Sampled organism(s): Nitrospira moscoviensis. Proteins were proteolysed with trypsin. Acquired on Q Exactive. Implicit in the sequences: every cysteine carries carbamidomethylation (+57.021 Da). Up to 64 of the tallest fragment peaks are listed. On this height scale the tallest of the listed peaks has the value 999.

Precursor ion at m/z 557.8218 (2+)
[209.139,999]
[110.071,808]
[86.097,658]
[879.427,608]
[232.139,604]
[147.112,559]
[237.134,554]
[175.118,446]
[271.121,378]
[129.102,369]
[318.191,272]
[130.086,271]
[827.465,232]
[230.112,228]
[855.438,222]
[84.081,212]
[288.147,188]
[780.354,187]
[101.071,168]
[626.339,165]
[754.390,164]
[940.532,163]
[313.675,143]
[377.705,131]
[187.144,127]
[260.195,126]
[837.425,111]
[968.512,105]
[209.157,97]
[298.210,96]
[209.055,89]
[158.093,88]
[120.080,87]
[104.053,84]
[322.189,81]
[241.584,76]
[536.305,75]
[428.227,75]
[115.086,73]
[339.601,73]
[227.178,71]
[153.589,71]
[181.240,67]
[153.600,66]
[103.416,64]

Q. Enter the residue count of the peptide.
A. Length: 9 residues.

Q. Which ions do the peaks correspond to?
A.
ion	m/z
y1 +K	147.112
y2 +I	260.195
b2 +MR	288.147
b5 +PLQ	626.339
b5++	313.675
b6 +Q	754.390
b6++	377.705
b7 +T	855.438
b7++	428.227
b8 +I	968.512
y1-H2O	129.102
y1-NH3	130.086
b2-NH3	271.121
b7-H2O	837.425
a8	940.532
immonium K-NH3	84.081
immonium L/I	86.097
immonium Q	101.071
immonium M	104.053

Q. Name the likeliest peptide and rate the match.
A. MRPLQQTIK
Match confidence: secure

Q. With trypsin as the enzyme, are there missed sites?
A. There are none.